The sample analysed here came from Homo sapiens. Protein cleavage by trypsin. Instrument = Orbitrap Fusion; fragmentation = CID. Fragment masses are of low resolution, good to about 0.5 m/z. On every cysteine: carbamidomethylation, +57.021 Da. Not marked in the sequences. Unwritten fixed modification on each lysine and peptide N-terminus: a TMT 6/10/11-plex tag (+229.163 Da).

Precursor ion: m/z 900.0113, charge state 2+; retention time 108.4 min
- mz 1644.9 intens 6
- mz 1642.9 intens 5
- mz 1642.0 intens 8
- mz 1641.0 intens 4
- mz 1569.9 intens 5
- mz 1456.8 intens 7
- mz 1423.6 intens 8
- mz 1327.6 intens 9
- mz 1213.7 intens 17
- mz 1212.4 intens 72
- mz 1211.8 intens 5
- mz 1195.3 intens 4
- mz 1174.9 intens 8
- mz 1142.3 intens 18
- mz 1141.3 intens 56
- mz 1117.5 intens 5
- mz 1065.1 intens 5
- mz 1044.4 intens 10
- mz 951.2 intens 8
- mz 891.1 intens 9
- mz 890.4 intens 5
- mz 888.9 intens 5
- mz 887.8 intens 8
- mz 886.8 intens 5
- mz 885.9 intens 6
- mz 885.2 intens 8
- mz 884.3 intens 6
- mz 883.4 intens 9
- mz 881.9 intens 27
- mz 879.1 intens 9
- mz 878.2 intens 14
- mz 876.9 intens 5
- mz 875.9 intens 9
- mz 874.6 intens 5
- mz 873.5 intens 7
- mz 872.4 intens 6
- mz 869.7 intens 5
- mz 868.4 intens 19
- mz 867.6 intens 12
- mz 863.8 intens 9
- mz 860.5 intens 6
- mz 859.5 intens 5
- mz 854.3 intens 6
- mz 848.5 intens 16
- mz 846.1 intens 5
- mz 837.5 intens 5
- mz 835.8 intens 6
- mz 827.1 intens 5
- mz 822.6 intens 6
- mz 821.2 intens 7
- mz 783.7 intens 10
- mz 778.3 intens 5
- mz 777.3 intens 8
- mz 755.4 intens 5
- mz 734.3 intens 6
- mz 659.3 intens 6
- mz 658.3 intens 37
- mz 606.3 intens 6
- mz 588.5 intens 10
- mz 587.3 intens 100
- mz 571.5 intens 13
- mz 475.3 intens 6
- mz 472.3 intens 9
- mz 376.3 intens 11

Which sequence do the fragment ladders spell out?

The 2+ precursor at m/z 900.0113 corresponds to a neutral mass of 1798.008 Da.

y ions: C-terminus first, starting mass water plus a proton (19.018):
y1 376.3: +357.3 = K(+229.16)
y2 475.3: +99.0 = V
y3 606.3: +131.0 = M
y4 734.3: +128.0 = Q
y5 848.5: +114.2 = N
y7 1044.4: +195.9 = tentatively P + V, order unknown
y8 1141.3: +96.9 = P
y9 1212.4: +71.1 = A
y10 1327.6: +115.2 = D
y11 1456.8: +129.2 = E
From the final y ion to the full peptide (MH+): 342.2 = L/I with the terminal +229.16

The b-ion series, read from the N-terminus, with a start of 1.007 (one proton):
b2 472.3: +471.3 = tentatively E + L/I, or N + Q, after taking off the terminal +229.16, order unknown
b3 587.3: +115.0 = D
b4 658.3: +71.0 = A
b5 755.4: +97.1 = P
b7 951.2: +195.8 = tentatively P + V, order unknown
b 1423.6: +472.4 = tentatively D + K(+229.16), order unknown
Subtract the last b ion from the whole peptide (MH+, less water): 357.4 = K(+229.16)

Putting the steps together: LEDAP[195.8 Da]NQMVK. This is not a full sequence. L is written for L/I.

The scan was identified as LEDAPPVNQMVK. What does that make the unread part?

- PV: calculated 196.121, observed 195.8
Whole peptide: calculated 1798.006 Da, measured 1798.008.

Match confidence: 99%
Peak assignments: 587.3 [b(3)] | 1212.4 [y(9)] | 1141.3 [y(8)] | 658.3 [b(4)] | 1142.3 [y(8) iso1] | 848.5 [y(5)] | 571.5 [y(8) 2+] | 376.3 [y(1)] | 1044.4 [y(7)] | 472.3 [b(2)] | 891.1 [precursor-H2O 2+] | 1327.6 [y(10)] | 951.2 [b(7)] | 1423.6 [b(11)] | 1456.8 [y(11)] | 734.3 [y(4)] | 659.3 [b(4) iso1] | 606.3 [y(3)] | 475.3 [y(2)] | 755.4 [b(5)]